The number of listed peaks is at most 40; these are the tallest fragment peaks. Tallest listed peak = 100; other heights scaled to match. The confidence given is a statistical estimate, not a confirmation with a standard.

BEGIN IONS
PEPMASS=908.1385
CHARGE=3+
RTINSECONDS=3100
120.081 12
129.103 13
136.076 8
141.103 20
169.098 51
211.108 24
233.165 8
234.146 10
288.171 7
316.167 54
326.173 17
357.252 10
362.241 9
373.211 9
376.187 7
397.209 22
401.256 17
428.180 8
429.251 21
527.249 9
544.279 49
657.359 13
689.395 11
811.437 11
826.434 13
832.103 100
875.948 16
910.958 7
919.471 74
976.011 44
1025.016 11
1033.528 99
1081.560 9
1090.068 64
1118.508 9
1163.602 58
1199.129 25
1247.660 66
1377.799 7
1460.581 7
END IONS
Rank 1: (ac)-SVPAFIDISEEDQAAELRAYLKSK (99%)
PTMs: acetylation on the N-terminus
Precursor mass error: +2.8 ppm
Matched intensity: 91%
Bond coverage: 12 of 23
Protein match: Eukaryotic translation initiation factor 3 subunit M (EIF3M, Q7L2H7)
Protein positions: 2-25
Precursor neutral mass: 2721.394 Da
Interpreted peaks: y(22)^3 (832.103), y(18)^2 (1033.528), y(16)^2 (919.471), y(22)^2 (1247.660), y(19)^2 (1090.068), y(20)^2 (1163.602), int(PAF) (316.167), int(PA) (169.098), b(5) (544.279), y(17)^2 (976.011), y(21)^2 (1199.129), b(2)-H2O (211.108), b(4) (397.209), int(PAFI) (429.251), int(PA-CO) (141.103), b(3) (326.173), y(15)^2 (875.948), y(1)-H2O (129.103), b(6) (657.359), F immonium (120.081), y(18)-NH3^2 (1025.016), y(14)^2 (811.437), y(12)^2 (689.395), y(2) (234.146), y(3) (362.241), y(19)-NH3^2 (1081.560), Y immonium (136.076), y(16)-NH3^2 (910.958), y(12) (1377.799), int(FID) (376.187)

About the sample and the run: Sample organism: Homo sapiens. Proteolysis: trypsin. Fragmentation | HCD.